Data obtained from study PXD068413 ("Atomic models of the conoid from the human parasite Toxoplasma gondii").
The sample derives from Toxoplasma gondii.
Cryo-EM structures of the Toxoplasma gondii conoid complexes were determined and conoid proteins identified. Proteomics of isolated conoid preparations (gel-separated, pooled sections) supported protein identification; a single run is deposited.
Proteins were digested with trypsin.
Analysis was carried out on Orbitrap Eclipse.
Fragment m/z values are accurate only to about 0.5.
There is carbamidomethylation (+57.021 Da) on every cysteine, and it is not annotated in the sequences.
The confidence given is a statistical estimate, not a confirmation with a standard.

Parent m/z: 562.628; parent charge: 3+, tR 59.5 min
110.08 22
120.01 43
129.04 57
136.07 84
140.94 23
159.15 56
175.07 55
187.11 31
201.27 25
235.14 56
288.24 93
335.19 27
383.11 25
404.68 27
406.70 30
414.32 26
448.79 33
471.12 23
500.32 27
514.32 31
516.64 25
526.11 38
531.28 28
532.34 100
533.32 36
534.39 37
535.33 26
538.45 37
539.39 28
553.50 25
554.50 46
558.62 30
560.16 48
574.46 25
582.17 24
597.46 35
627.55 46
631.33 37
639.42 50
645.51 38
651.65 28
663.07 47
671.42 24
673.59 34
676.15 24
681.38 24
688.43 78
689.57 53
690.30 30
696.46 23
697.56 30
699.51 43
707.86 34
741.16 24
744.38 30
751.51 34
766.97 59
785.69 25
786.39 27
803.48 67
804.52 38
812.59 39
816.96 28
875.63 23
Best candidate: IGKDLGLDADGVEDIR
Certainty: almost certain
Other contenders: none in contention
Chemical formula: C71H120N20O27
Monoisotopic mass: 1684.8632 Da
Matched intensity: 28%
From protein: Ubiquitin-like domain-containing protein (TGME49_278780, S8ESJ2)
Position in protein: 60-75
Species: Toxoplasma gondii
Explained peaks: 532.34: y4 | 288.24: y2 | 688.43: y6 | 803.48: y7 | 175.07: y1 | 812.59: b8 | 804.52: y7+i | 631.33: y5 | 533.32: y4+i | 697.56: b7 | 406.70: b8^2 | 786.39: y7-NH3 | 414.32: b4 | 671.42: y6-NH3